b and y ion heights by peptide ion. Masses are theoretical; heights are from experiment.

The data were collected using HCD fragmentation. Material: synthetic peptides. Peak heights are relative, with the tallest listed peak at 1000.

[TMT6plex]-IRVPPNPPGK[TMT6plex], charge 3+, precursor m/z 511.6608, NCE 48
250.18 420 b2^2
265.68 310 y3^2
299.72 40 b3^2
314.21 130 y4^2
343.25 180 b1
348.24 270 b4^2
376.28 380 y1
396.77 180 b5^2
433.30 530 y2
453.79 200 b6^2
468.28 40 y7^2
499.36 260 b2
502.32 40 b7^2
530.35 1000 y3
598.42 70 b3
627.40 420 y4
741.45 20 y5
838.50 20 y6
906.57 150 b6
935.55 10 y7

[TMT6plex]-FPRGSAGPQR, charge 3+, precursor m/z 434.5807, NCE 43
175.12 690 y1
200.62 70 y3^2
229.13 20 y4^2
303.18 60 y2
315.70 100 b3^2
344.21 90 b4^2
377.24 720 b1
387.73 60 b5^2
400.23 140 y3
414.73 30 y8^2
423.25 140 b6^2
451.76 1000 b7^2
457.25 320 y4
463.25 210 y9^2
474.29 20 b2
500.28 60 b8^2
528.29 180 y5
564.31 80 b9^2
672.34 300 y7
828.44 20 y8
902.50 20 b7

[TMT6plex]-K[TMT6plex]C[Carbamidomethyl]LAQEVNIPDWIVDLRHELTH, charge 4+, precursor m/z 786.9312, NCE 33
156.08 1000 y1
257.12 190 y2
370.21 52 y3
430.78 69 b3^2
453.25 172 y7^2
466.29 52 b4^2
499.25 34 y4
530.32 103 b5^2
560.30 34 y9^2
594.84 310 b6^2
616.84 121 y10^2
636.31 34 y5
644.38 328 b7^2
701.40 965 b8^2
709.88 86 y11^2
757.94 569 b9^2
792.41 34 y6
815.92 155 y13^2
863.98 293 b11^2
905.50 103 y7
925.84 121 b19^3
957.02 69 b12^2
963.53 69 b20^3
997.22 121 b21^3
1013.56 34 b13^2
1020.52 86 y8
1119.59 121 y9
1120.61 103 b15^2
1232.67 52 y10

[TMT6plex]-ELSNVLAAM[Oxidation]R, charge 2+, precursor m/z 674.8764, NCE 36
175.12 410 y1
359.21 440 b1
472.30 190 b2
559.33 130 b3
577.31 20 y5
673.37 670 b4
772.44 1000 b5
790.42 20 y7
877.46 30 y8
885.52 550 b6
956.56 490 b7
990.54 30 y9
1027.60 320 b8

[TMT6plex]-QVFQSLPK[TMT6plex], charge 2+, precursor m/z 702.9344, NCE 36
358.23 480 b1
376.28 90 y1
457.30 320 b2
473.33 1000 y2
586.41 90 y3
604.37 170 b3
673.44 180 y4
732.42 180 b4
801.50 110 y5
819.46 240 b5
932.54 210 b6
948.57 160 y6
1047.64 110 y7

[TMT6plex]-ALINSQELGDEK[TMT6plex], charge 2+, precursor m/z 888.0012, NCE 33
301.21 680 b1
376.28 410 y1
414.29 930 b2
505.32 1000 y2
527.38 600 b3
620.35 100 y3
641.42 300 b4
677.37 340 y4
728.45 120 b5
790.45 250 y5
856.51 130 b6
919.49 140 y6
985.55 190 b7
1047.55 60 y7
1098.64 120 b8
1134.58 150 y8
1155.66 40 b9
1248.63 270 y9
1270.68 250 b10
1361.71 120 y10
1399.73 60 b11
1474.80 80 y11

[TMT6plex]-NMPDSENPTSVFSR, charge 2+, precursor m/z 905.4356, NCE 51
175.12 300 y1
262.15 80 y2
344.21 1000 b1
409.22 50 y3
475.25 300 b2
508.29 30 y4
572.31 10 b3
595.32 30 y5
687.33 200 b4
774.37 60 b5
793.42 30 y7
903.41 50 b6
907.46 10 y8
1017.45 40 b7
1123.54 10 y10

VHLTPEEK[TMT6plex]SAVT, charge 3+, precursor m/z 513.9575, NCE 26
110.07 60 H immonium
120.07 260 y1
219.13 110 y2
237.13 210 b2
339.18 90 b6^2
350.22 140 b3
403.71 110 b7^2
451.27 320 b4
582.33 240 b8^2
625.85 230 b9^2
652.37 270 y10^2
661.37 1000 b10^2
710.90 330 b11^2

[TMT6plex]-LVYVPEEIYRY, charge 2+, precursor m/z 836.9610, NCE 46
182.08 10 y1
338.18 160 y2
343.25 1000 b1
442.32 800 b2
501.25 40 y3
605.39 700 b3
614.33 80 y4
704.45 310 b4
743.37 70 y5
872.41 10 y6
930.55 40 b6
969.47 60 y7
1059.59 20 b7
1068.54 70 y8
1231.60 20 y9
1330.67 20 y10

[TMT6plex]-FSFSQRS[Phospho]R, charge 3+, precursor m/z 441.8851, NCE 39
175.12 300 y1
377.24 420 b1
464.27 1000 b2
491.77 40 b6^2
611.34 220 b3
698.37 70 b4

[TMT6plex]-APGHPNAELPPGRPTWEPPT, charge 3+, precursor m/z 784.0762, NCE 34
217.12 200 y2
296.67 100 b4^2
301.21 160 b1
314.17 570 y3
345.20 10 b5^2
402.22 310 b6^2
437.74 270 b7^2
455.28 90 b3
502.26 1000 b8^2
558.80 390 b9^2
592.34 610 b4
607.33 20 b10^2
617.81 180 y11^2
762.42 30 b13^2
954.51 40 b16^2
1003.52 70 b8
1019.03 330 b17^2
1040.52 40 y9
1116.60 80 b9
1137.57 110 y10
1234.62 610 y11
1347.71 80 y12
1476.75 30 y13
1547.79 20 y14